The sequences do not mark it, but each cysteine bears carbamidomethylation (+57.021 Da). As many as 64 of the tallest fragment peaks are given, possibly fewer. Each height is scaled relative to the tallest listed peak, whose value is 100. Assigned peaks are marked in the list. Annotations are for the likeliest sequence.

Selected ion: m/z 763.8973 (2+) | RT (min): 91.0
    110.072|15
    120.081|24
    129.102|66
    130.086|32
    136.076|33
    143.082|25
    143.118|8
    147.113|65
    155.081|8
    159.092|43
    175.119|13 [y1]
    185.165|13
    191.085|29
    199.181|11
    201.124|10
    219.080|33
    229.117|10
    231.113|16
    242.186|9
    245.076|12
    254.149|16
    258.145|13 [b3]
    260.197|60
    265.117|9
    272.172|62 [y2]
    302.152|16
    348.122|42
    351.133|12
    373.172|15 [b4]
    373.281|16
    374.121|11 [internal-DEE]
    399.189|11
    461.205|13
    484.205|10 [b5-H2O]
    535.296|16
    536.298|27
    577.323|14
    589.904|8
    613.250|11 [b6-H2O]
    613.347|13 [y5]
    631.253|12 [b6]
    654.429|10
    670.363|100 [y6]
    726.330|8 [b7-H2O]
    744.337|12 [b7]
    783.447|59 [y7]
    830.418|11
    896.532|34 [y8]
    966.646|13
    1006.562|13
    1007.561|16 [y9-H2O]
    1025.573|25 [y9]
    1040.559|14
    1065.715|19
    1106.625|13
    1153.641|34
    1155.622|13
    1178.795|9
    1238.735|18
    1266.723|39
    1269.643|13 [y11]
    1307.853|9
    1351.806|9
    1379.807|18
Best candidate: SGLDEELIGNNIPR
Confidence in the match: near certain
Modifications: none; Theoretical neutral mass: 1525.7736 Da; Matched intensity: 31%; From protein: Cytochrome c oxidase assembly protein COX15 homolog (NEMVEDRAFT_v1g82762, A7RII8)

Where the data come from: Material from Nematostella vectensis was analysed. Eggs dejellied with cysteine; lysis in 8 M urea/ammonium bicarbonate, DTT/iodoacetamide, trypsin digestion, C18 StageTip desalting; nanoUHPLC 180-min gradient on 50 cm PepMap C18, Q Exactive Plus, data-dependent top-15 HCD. Protein digestion was performed with trypsin. How were the ions fragmented? By HCD.